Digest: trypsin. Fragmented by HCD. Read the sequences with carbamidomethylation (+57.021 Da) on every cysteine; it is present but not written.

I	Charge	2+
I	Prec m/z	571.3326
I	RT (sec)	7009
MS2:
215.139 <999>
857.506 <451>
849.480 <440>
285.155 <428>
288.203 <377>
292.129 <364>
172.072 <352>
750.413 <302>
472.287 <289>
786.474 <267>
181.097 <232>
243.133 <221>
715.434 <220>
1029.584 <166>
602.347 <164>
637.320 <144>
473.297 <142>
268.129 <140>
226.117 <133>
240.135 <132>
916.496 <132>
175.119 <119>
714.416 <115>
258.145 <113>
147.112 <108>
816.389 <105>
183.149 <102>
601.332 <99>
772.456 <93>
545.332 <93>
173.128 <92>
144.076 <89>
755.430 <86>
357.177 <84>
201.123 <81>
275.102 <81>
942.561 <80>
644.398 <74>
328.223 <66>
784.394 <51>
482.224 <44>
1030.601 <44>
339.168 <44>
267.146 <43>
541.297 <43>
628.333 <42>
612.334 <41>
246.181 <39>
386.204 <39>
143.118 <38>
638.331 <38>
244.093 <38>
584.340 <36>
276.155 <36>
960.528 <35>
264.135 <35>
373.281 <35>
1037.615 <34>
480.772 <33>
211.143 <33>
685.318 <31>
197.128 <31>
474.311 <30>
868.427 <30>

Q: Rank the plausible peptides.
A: NGLAAIENLVK (prob. 0.99)

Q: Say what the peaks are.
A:
144.076 a2
147.112 y1
172.072 b2
246.181 y2
267.146 b3-18
268.129 b3-17
285.155 b3
339.168 b4-17
357.177 IEN internal
584.340 y5-18
602.347 y5
715.434 y6
786.474 y7
857.506 y8

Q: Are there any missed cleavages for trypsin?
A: Zero.